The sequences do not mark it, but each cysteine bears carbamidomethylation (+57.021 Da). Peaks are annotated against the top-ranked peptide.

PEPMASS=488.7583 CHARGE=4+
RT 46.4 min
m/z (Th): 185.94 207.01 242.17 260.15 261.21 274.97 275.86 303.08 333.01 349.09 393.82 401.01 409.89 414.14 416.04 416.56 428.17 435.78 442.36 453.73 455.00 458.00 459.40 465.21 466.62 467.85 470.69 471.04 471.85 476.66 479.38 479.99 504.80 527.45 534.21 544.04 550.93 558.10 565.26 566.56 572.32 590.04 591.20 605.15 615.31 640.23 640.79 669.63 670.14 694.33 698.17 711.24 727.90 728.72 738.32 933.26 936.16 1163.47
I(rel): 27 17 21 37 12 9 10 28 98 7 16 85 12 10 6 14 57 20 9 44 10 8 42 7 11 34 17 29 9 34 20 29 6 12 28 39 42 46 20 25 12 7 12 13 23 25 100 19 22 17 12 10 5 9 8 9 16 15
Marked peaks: 333.01 [y3]; 558.10 [y5]; 393.82 [y7++]; 572.32 [y10++]; 349.09 [b6++]; 453.73 [b8++]; 640.79 [b11++]; 698.17 [b12++]; 933.26 [y16++ or y8]
Candidate sequences:
1) STYTDKLPLM[+15.9949]IN[+0.9840]PKTGR, fairly confident
Monoisotopic mass: 1951.0085 Da; Precursor mass error: -2.2 ppm; Intensity explained: 26%; Protein match: DNA polymerase I (polA, P00582); Organism: Escherichia coli

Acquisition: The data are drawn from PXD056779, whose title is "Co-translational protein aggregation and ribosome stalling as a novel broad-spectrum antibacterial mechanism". Species sampled: Escherichia coli. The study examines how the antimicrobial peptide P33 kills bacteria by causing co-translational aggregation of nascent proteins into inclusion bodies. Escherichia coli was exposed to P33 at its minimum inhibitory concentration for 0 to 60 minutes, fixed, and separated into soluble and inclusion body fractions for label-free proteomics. Conditions of this sample: material: cells. The protease used was trypsin. Mass spectrometer: LTQ Orbitrap Elite. Fragments were measured at unit resolution, so match them within 0.5 m/z.